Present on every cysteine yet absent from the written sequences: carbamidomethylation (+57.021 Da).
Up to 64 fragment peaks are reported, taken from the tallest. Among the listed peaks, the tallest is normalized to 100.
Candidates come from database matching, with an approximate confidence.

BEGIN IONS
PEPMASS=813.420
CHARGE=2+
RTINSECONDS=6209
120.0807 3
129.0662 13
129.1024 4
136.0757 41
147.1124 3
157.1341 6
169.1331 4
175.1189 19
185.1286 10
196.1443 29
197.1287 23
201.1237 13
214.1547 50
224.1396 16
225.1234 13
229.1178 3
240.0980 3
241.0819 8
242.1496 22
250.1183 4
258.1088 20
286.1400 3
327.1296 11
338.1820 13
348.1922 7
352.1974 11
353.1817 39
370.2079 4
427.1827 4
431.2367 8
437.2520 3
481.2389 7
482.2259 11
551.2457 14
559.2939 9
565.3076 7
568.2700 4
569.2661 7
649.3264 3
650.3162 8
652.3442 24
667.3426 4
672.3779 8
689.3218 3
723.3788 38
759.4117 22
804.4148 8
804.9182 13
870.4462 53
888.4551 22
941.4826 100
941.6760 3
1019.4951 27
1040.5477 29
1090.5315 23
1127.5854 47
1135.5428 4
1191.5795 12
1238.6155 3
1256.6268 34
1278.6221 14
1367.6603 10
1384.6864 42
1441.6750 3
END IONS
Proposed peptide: QIQESVAFASQVYR
Posterior probability: 0.99
Mods: none
Elemental formula: C72H112N20O23
Explained intensity: 68%
Bond coverage: 12 of 13
Protein match: Ankyrin-2 (Ank2, Q8C8R3)
Taxon: Mus musculus
Precursor neutral mass: 1624.825 Da
Peaks accounted for:
m/z 120.0807: Imm-F
m/z 136.0757: Imm-Y
m/z 175.1189: y1
m/z 214.1547: a2
m/z 224.1396: b2-H2O
m/z 225.1234: b2-NH3
m/z 240.0980: int QE-H2O
m/z 242.1496: b2
m/z 258.1088: int QE
m/z 338.1820: y2
m/z 352.1974: b3-H2O
m/z 353.1817: b3-NH3
m/z 370.2079: b3
m/z 437.2520: y3
m/z 481.2389: b4-H2O
m/z 482.2259: b4-NH3
m/z 565.3076: y4
m/z 568.2700: b5-H2O
m/z 652.3442: y5
m/z 667.3426: b6-H2O
m/z 723.3788: y6
m/z 804.4148: precursor-H2O++
m/z 804.9182: precursor-H2O++ isotope
m/z 870.4462: y7
m/z 941.4826: y8
m/z 1040.5477: y9
m/z 1127.5854: y10
m/z 1238.6155: y11-H2O
m/z 1256.6268: y11
m/z 1367.6603: y12-NH3
m/z 1384.6864: y12

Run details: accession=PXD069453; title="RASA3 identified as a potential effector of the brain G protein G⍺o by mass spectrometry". The biological source of the sample is Mus musculus. Sample conditions: material: whole brain lysate immunoprecipitate; treatment: anti-Gαo IP, GDP; dose: 100 µM nucleotide; extract: gel plug in-gel tryptic digest. Proteins were cut into peptides with trypsin. The fragmentation method was HCD, and the measurements were made on Q Exactive Plus.